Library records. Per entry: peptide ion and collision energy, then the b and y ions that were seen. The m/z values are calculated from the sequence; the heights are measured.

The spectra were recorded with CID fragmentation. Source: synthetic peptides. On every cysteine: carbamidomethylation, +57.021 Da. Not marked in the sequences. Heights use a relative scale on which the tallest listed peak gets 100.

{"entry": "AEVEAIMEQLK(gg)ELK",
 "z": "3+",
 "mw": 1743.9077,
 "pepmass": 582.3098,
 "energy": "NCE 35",
 "peakList": [[201.087,7,"b2"],[260.197,1,"y2"],[300.155,2,"b3"],[389.239,2,"y3"],[429.198,1,"b4"],[566.805,3,"y8++"],[613.319,2,"b6"],[623.347,3,"y9++"],[631.377,2,"y4"],[658.866,7,"y10++"],[723.387,24,"y11++"],[743.366,1,"b12++"],[744.461,2,"y5"],[772.921,100,"y12++"],[837.443,3,"y13++"],[1001.563,1,"y7"]]}

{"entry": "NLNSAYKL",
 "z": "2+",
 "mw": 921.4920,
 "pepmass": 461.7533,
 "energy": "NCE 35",
 "peakList": [[132.102,2,"y1"],[228.134,40,"b2"],[260.197,18,"y2"],[342.177,5,"b3"],[348.190,1,"y6++"],[396.206,27,"b7++"],[404.732,16,"y7++"],[423.260,12,"y3"],[429.209,7,"b4"],[494.297,9,"y4"],[500.246,5,"b5"],[581.329,24,"y5"],[663.310,26,"b6"],[695.372,100,"y6"],[791.405,26,"b7"],[808.456,2,"y7"]]}

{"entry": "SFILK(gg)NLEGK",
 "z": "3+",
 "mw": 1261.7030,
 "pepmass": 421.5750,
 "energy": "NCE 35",
 "peakList": [[147.113,1,"y1"],[204.134,5,"y2"],[235.108,23,"b2"],[280.656,2,"y5++"],[333.177,15,"y3"],[348.192,17,"b3"],[352.211,7,"b5++"],[401.725,30,"y6++"],[409.232,5,"b6++"],[446.261,7,"y4"],[458.267,34,"y7++"],[461.276,11,"b4"],[465.774,5,"b7++"],[514.809,100,"y8++"],[530.295,3,"b8++"],[560.304,19,"y5"],[588.343,5,"y9++"],[703.414,2,"b5"],[802.442,1,"y6"]]}